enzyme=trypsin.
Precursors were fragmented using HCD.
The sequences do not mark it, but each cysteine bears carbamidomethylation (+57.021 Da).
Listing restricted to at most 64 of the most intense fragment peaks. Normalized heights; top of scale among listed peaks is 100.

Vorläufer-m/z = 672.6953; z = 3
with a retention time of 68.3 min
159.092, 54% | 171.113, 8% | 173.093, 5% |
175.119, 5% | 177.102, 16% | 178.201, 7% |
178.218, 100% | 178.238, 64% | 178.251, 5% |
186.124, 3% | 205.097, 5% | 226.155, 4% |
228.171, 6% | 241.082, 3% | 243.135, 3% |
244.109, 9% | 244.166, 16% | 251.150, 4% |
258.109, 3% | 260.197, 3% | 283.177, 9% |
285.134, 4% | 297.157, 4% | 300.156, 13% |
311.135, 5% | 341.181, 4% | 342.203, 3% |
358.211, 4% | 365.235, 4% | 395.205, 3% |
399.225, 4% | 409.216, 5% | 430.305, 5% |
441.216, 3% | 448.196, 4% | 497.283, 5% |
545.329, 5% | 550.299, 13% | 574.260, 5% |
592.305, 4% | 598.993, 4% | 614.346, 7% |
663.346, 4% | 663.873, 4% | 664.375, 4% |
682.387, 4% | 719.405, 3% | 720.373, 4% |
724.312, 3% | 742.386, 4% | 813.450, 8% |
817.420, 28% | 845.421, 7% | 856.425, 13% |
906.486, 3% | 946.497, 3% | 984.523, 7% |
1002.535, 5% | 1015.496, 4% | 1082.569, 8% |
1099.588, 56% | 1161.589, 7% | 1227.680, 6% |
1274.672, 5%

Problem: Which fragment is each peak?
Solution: 244.166 (y2), 358.211 (y3), 592.305 (y5), 720.373 (y6), 817.420 (y7), 409.216 (y7(2+)), 1002.535 (y9), 1099.588 (y10), 550.299 (y10(2+)), 1227.680 (y11), 614.346 (y11(2+)), 663.873 (y12(2+)), 813.450 (y15(2+)), 906.486 (y16(2+)), 205.097 (b2), 448.196 (b4), 226.155 (y2-18), 341.181 (y3-17), 1082.569 (y10-17), 719.405 (y13-18(2+)), 177.102 (a2), 171.113 (internal-GL), 186.124 (internal-GK), 228.171 (internal-VK), 243.135 (internal-LE), 244.109 (internal-WG), 283.177 (internal-KPG), 297.157 (internal-PQA), 300.156 (internal-GLE), 342.203 (internal-LEV), 399.225 (internal-GLEV), 574.260 (internal-PQAYN), 159.092 (W immonium), 664.375 (y12(2+) iso1)

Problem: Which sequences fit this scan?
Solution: GFWGLEVKPGKPQAYNPK
Estimated confidence: confident, 99%
Also possible: none